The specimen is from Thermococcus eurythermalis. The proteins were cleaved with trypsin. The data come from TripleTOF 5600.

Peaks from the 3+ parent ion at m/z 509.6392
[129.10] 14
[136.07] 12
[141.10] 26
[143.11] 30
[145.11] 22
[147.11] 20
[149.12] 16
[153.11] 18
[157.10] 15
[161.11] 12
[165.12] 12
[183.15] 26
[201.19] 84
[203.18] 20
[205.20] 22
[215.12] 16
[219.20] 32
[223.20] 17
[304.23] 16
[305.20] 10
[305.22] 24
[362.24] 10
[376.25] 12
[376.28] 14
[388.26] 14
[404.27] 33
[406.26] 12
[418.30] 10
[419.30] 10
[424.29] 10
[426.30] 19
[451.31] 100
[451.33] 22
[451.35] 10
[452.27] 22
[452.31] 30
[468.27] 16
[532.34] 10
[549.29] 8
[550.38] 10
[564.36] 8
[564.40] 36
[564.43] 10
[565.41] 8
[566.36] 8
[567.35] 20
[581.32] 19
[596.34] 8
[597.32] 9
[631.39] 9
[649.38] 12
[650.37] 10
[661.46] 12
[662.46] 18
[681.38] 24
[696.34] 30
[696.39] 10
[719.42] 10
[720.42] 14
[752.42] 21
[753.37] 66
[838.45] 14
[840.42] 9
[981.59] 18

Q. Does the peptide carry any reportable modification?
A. Reportable modification: yes; an iTRAQ 8-plex tag on the N-terminus and an iTRAQ 8-plex tag on K8.

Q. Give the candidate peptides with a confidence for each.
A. [+304.2054]-FEDGIPLK[+304.2054]
Assignment confidence: very high, 99%

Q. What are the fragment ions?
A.
a1	424.29
y1	451.31
b1	452.27
y2	564.40
b2	581.32
y3	661.46
b3	696.34
b4	753.37